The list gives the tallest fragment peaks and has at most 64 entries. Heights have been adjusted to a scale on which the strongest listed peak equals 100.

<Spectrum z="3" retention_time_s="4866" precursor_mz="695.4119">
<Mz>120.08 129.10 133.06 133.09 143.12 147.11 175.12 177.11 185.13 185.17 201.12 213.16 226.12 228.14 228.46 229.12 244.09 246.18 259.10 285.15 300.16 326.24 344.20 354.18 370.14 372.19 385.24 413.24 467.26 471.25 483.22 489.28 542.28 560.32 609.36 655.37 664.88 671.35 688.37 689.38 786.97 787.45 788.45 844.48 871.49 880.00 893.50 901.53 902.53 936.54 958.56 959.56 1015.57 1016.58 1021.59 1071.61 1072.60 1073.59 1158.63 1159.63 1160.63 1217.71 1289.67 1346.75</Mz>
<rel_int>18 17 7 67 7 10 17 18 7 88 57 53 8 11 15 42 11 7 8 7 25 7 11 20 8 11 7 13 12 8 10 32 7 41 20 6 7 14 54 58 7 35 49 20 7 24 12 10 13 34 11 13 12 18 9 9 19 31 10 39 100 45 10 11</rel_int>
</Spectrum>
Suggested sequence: LVLADLLEPVKTSSSLATVK, secure, 99%
Modifications: none
Formula: C94H166N22O30
Calculated mass: 2083.2140 Da
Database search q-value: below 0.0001
Source protein: U3 small nucleolar RNA-associated protein 14 homolog A (UTP14A, Q9BVJ6)
Protein positions: 85-104
Taxon: Homo sapiens
Measured neutral mass: 2083.214 Da
Ion assignments: a_2 (185.17), y_4-NH3^2 (201.12), b_2 (213.16), y_12 (1217.71), y_18^2 (936.54), internal-LAD (300.16), y_17^2 (880.00), y_16^2 (844.48), y_12^2 (609.36), y_1-H2O (129.10), internal-LADL (413.24), y_9 (893.50), y_13 (1346.75), y_1 (147.11), y_10 (1021.59), y_17-NH3^2 (871.49), y_15^2 (786.97), y_13-H2O^2 (664.88), internal-LATV (385.24), b_3 (326.24), y_2 (246.18)

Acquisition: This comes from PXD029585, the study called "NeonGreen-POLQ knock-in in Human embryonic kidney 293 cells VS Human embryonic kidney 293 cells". Organism: Homo sapiens. The sample: strain: HEK-293T; material: nuclear extract; extract: mNeonGreen-Trap immunoprecipitation. Peptides were generated by digestion with trypsin. Instrument = Orbitrap Exploris 480; fragmentation = HCD.